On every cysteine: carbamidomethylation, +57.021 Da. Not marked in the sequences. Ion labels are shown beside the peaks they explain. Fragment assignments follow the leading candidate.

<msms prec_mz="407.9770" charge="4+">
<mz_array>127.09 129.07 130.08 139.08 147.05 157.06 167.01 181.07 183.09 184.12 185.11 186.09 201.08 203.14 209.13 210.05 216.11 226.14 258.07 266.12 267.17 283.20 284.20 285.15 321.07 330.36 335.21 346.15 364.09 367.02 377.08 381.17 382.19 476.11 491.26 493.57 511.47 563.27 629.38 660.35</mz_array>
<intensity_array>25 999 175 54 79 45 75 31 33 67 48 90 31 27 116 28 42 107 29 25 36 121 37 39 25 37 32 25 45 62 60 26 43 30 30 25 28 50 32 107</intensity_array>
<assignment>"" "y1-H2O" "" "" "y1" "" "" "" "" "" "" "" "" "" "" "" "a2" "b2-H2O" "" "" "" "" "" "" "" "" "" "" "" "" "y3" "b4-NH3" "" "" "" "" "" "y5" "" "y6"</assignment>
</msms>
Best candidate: DKPGKVESKPSVTEK - firm
Molecular formula: C70H121N19O25; Theoretical neutral mass: 1627.8781 Da; Mass error: +0.5 ppm; Share of listed intensity explained: 49%; Cleavages seen: 4 of 14; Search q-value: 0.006; Precursor neutral mass: 1627.879 Da

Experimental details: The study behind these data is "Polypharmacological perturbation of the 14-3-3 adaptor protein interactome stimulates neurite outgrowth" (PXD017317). Organism(s): Rattus norvegicus. Sample details: material: cortical neuron lysate; time: 7 days in vitro; extract: GST-14-3-3 epsilon pull-down. Proteins were proteolysed with trypsin. The peptides were measured on Orbitrap Fusion. MS2 resolution: low (0.5 m/z tolerance).